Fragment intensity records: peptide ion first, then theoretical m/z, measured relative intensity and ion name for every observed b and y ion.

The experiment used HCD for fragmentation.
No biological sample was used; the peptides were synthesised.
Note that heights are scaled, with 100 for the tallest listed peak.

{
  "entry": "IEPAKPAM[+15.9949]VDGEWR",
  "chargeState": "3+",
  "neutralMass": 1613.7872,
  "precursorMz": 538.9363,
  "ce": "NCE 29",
  "peaks": [[175.119,2,"y1"],[243.134,33,"b2"],[361.198,12,"y2"],[538.745,12,"y9^2"],[539.319,2,"b5"],[547.262,15,"y4"],[602.793,19,"y10^2"],[638.311,10,"y11^2"],[662.289,11,"y5"],[686.838,100,"y12^2"],[751.359,3,"y13^2"],[761.358,7,"y6"],[908.393,2,"y7"],[979.430,3,"y8"],[1076.483,41,"y9"]]
}

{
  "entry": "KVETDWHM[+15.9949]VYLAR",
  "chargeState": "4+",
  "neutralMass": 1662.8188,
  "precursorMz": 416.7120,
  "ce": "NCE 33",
  "peaks": [[175.119,46,"y1"],[180.124,2,"y3^2"],[228.171,6,"b2"],[246.156,66,"y2"],[357.213,6,"b3"],[359.240,100,"y3"],[448.717,42,"b7^2"],[453.237,4,"y7^2"],[458.261,3,"b4"],[522.234,49,"b8^2"],[522.303,9,"y4"],[546.276,2,"y8^2"],[571.769,6,"b9^2"],[573.288,10,"b5"],[621.372,4,"y5"],[759.367,4,"b6"],[768.407,1,"y6"],[896.426,5,"b7"],[905.466,1,"y7"]]
}

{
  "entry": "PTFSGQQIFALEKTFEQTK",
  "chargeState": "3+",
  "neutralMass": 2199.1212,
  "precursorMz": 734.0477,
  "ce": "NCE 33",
  "peaks": [[147.113,24,"y1"],[199.108,100,"b2"],[248.160,38,"y2"],[346.176,17,"b3"],[376.219,22,"y3"],[433.208,15,"b4"],[441.240,10,"y7^2"],[490.230,6,"b5"],[505.262,20,"y4"],[505.761,5,"y8^2"],[562.303,9,"y9^2"],[597.822,11,"y10^2"],[618.288,18,"b6"],[652.330,27,"y5"],[671.356,17,"y11^2"],[727.898,12,"y12^2"],[746.347,46,"b7"],[753.378,52,"y6"],[774.906,2,"b14^2"],[791.927,15,"y13^2"],[855.957,5,"y14^2"],[859.431,26,"b8"],[881.473,44,"y7"],[884.467,28,"y15^2"],[927.983,48,"y16^2"],[1001.518,46,"y17^2"],[1006.499,7,"b9"],[1010.515,38,"y8"],[1052.042,28,"y18^2"],[1077.536,11,"b10"],[1123.599,32,"y9"],[1190.620,3,"b11"],[1194.636,39,"y10"],[1341.705,57,"y11"],[1454.789,19,"y12"],[1582.848,5,"y13"]]
}

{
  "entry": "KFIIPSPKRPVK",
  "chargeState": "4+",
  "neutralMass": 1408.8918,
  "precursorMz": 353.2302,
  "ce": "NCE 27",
  "peaks": [[147.113,19,"y1"],[276.171,9,"b2"],[303.527,24,"y8^3"],[343.234,7,"y3"],[362.745,100,"y6^2"],[389.255,84,"b3"],[406.261,46,"y7^2"],[454.787,55,"y8^2"],[499.335,13,"y4"],[502.339,44,"b4"],[511.329,14,"y9^2"],[627.430,17,"y5"],[724.483,72,"y6"],[811.515,20,"y7"]]
}

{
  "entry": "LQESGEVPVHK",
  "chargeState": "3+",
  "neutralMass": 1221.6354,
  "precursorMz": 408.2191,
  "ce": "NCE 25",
  "peaks": [[147.113,5,"y1"],[240.650,31,"y4^2"],[242.150,16,"b2"],[284.172,21,"y2"],[290.184,6,"y5^2"],[354.706,1,"y6^2"],[371.193,5,"b3"],[383.216,3,"y7^2"],[383.240,5,"y3"],[426.732,8,"y8^2"],[458.225,2,"b4"],[480.293,100,"y4"],[491.254,9,"y9^2"],[515.246,6,"b5"],[538.772,1,"b10^2"],[555.283,5,"y10^2"],[579.361,11,"y5"],[644.289,21,"b6"],[708.404,1,"y6"],[743.357,1,"b7"],[765.425,5,"y7"],[852.457,3,"y8"],[981.500,1,"y9"]]
}

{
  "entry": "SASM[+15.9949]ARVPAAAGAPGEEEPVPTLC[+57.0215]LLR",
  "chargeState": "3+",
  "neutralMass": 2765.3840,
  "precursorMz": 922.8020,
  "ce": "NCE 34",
  "peaks": [[159.076,3,"b2"],[175.119,11,"y1"],[288.203,3,"y2"],[393.144,1,"b4"],[401.287,4,"y3"],[408.705,2,"b8^2"],[436.755,17,"y7^2"],[444.224,7,"b9^2"],[479.742,11,"b10^2"],[515.261,6,"b11^2"],[543.772,13,"b12^2"],[561.318,9,"y4"],[579.290,3,"b13^2"],[620.282,5,"b6"],[674.402,8,"y5"],[719.350,10,"b7"],[775.449,7,"y6"],[805.416,11,"y14^2"],[816.403,1,"b8"],[872.502,77,"y7"],[887.440,5,"b9"],[958.477,7,"b10"],[971.571,5,"y8"],[1029.515,6,"b11"],[1068.623,100,"y9"],[1086.536,8,"b12"],[1157.573,45,"b13"],[1197.666,15,"y10"],[1311.647,1,"b15"],[1326.709,11,"y11"],[1440.690,1,"b16"],[1455.751,2,"y12"],[1512.773,6,"y13"],[1609.825,14,"y14"],[1698.775,1,"b18"]]
}